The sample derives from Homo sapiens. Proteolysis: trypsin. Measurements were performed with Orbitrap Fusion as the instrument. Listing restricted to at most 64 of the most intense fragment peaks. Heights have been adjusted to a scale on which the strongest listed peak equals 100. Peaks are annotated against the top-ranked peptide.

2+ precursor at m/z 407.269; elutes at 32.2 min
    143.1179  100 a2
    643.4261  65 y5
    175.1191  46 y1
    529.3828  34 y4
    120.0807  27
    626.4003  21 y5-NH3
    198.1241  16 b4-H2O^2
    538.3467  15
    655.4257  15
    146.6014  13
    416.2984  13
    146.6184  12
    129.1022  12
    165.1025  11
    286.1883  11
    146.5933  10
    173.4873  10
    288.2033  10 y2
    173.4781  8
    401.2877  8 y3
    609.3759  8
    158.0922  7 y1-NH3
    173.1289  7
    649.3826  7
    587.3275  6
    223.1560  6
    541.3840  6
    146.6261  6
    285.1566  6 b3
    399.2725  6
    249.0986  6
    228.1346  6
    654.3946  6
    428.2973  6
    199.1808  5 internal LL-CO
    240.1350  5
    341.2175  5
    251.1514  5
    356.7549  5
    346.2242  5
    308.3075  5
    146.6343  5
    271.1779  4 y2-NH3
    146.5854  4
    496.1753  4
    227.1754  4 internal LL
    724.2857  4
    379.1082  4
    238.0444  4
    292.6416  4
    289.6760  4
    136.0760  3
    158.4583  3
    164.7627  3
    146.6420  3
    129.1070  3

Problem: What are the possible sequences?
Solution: LGNKLLR
Probability: 95%
Other possibilities: nothing close

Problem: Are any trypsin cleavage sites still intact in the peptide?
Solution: The chain stayed uncut after K4, which makes 1.

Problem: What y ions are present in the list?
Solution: y1, y2, y3, y4 and y5.

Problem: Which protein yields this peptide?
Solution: MAM domain-containing glycosylphosphatidylinositol anchor protein 2 (MDGA2, Q7Z553), residues 578 to 584.